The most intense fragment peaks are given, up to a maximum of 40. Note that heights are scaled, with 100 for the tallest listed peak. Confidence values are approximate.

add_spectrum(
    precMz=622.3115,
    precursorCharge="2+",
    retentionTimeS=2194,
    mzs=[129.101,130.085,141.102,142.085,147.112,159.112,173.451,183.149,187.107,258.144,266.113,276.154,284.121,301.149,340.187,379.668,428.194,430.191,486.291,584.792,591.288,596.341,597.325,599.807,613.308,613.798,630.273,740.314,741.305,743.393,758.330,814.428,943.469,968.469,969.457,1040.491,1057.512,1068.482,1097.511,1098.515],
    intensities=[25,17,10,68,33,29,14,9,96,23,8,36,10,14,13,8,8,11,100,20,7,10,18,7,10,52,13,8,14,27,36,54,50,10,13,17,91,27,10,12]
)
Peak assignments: y4 486.291 | y9 1057.512 | y7 814.428 | prec-NH3(2+) 613.798 | y8 943.469 | y2 276.154 | b6 758.330 | y1 147.112 | a1 159.112 | y6 743.393 | y1-H2O 129.101 | y2-H2O 258.144 | y5-NH3 597.325 | y1-NH3 130.085 | y9-NH3 1040.491 | b2 301.149 | b6-NH3 741.305 | b5 630.273 | int. PLE 340.187 | b9 M+1 1098.515 | b3 430.191 | b2-NH3 284.121 | b8 968.469 | b9 1097.511 | prec-H2O(2+) 613.308 | y5-H2O 596.341 | b6-H2O 740.314 | b6(2+) 379.668 | b7(2+) 428.194
Top candidate: K(+58.01)NEAEQPLEK
Reliability: medium
Close rivals: none found
Measured neutral mass: 1242.608 Da

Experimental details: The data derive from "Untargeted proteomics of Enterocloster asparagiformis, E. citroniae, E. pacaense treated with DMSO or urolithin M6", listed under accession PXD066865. The sample: material: cell lysate; treatment: vehicle (DMSO); time: 4 h. The enzyme used for digestion was trypsin. MS used: Orbitrap Fusion.